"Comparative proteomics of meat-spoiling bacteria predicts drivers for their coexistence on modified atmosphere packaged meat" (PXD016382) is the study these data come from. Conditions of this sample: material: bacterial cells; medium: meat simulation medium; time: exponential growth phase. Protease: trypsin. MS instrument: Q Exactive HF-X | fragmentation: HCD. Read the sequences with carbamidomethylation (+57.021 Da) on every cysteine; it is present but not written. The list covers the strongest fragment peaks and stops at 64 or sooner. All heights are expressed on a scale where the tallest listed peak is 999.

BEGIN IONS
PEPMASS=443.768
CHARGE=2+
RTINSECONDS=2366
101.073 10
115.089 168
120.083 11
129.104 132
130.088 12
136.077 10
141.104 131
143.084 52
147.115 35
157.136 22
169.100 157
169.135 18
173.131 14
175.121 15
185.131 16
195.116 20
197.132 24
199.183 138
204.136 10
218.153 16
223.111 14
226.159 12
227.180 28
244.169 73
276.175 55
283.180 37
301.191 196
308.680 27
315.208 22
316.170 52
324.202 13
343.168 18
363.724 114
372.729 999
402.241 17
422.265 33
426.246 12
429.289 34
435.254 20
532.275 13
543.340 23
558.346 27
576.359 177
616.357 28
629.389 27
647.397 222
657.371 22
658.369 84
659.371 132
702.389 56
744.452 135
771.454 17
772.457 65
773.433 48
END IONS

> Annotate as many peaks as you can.
y1+ +K = 147.12 | y2+ +G = 204.14 | y3+ +P = 301.19 | y4+ +K = 429.29 | y5+ +F = 576.36 | y6+ +A = 647.40 | y6++ = 324.20 | y7+ +P = 744.45 | y7++ = 372.73 | b1+ +(+43.01)-V = 143.08 | y1-H2O+ = 129.10 | y1-NH3+ = 130.09 | a1+ = 115.09 | a3+ = 283.18 | precursor-NH3++ = 435.25 | int. PA-CO = 141.10 | int. PA = 169.10 | int. KP = 226.16 | int. FK = 276.18 | int. PAF = 316.17 | immonium F = 120.08

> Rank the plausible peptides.
(+43.01)-VPAFKPGK (90%)

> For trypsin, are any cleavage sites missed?
Count: 0.

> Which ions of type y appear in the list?
y1, y2, y3, y4, y5, y6 and y7.

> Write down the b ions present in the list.
b1.

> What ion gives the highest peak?
That's y7++ at m/z 372.729, in other words the last 7 residues (PAFKPGK), charge 2+.